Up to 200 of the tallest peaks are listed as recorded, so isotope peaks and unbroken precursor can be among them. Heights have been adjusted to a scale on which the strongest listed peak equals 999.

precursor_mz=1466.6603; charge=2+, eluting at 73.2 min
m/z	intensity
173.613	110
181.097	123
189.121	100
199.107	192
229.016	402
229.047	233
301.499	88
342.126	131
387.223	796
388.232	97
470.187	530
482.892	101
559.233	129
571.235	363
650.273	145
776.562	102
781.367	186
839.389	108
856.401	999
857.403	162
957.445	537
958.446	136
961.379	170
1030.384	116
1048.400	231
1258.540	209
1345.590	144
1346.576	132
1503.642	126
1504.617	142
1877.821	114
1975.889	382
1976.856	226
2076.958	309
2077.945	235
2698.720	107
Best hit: KEEGDASEDSPLSSASSQAVTPDEQPTLG [fairly high]
Mods: none
Calculated monoisotopic mass: 2931.3105 Da
Precursor error: -1.5 ppm
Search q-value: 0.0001
Residues the ladder does not order: K1-D5, A6-D9, P11-L12, S14-A15, S16-V20, P22-Q25, P26-T27, L28-G29
Assignments:
189.121 y2+
387.223 y4+
856.401 y8+
957.445 y9+
559.233 b5+
961.379 b9+
1048.400 b10+
1258.540 b12+
1345.590 b13+
1503.642 b15+
1975.889 b20+
2076.958 b21+
839.389 y8-NH3+
1030.384 b10-H2O+
181.097 internal TP-H2O
199.107 internal TP
342.126 internal PDE
470.187 internal PDEQ
857.403 y8+ isotope
958.446 y9+ isotope
2077.945 b21+ isotope

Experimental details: Derived from Homo sapiens. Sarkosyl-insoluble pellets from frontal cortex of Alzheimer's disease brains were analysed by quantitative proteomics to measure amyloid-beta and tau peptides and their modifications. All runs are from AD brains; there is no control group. Experimental condition: material: frontal cortex; clinical group: Alzheimer's disease. The proteins underwent Lys-N digestion. Instrument and fragmentation method: Orbitrap Eclipse, HCD.